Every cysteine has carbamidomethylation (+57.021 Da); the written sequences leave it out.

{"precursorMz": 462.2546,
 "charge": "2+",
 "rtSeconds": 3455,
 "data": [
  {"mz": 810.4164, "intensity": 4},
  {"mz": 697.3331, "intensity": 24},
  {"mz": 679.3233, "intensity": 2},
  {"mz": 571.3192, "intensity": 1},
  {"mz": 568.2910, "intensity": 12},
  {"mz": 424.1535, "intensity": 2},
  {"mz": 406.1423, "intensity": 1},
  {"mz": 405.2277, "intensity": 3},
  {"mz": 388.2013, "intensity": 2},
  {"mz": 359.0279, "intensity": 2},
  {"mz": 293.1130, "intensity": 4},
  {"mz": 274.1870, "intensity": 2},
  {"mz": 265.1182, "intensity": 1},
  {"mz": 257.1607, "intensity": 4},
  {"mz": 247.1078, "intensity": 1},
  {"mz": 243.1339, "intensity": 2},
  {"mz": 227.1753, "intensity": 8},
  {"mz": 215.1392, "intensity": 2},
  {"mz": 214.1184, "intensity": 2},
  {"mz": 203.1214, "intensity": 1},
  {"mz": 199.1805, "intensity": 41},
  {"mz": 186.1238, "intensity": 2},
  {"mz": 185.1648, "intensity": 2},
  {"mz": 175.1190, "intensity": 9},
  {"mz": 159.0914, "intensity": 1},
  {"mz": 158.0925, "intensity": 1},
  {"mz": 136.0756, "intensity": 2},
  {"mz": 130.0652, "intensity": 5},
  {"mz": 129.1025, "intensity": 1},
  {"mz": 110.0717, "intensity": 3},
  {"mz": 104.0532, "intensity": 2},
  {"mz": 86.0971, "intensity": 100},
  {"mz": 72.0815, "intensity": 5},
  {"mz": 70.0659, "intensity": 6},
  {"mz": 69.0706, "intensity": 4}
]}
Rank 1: IIEYMVR
How sure: firm, 99%
Modifications: none | Molecular formula: C42H70N10O11S | Theoretical neutral mass: 922.4946 Da | Precursor mass error: +0.0 ppm | Matched intensity: 88% | Cleavages seen: 6 of 6 | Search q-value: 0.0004 | Protein: Formimidoyltransferase-cyclodeaminase (ftcd, A0A8C4H032) | Protein's organism: Dicentrarchus labrax
Interpreted peaks: 175.1190 -> y1 | 274.1870 -> y2 | 405.2277 -> y3 | 568.2910 -> y4 | 697.3331 -> y5 | 810.4164 -> y6 | 227.1753 -> b2 | 158.0925 -> y1-17 | 257.1607 -> y2-17 | 388.2013 -> y3-17 | 679.3233 -> y5-18 | 199.1805 -> a2 | 215.1392 -> internal IE-28 | 243.1339 -> internal IE | 265.1182 -> internal EY-28 | 293.1130 -> internal EY | 406.1423 -> internal EYM-18 | 424.1535 -> internal EYM | 72.0815 -> imm. V | 86.0971 -> imm. L/I | 104.0532 -> imm. M | 136.0756 -> imm. Y

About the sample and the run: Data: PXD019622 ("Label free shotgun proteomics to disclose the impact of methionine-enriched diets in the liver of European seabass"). The sample material stems from Dicentrarchus labrax. The sample: material: liver; time: 85 days of feeding. The protease here was trypsin. Recorded on Q Exactive.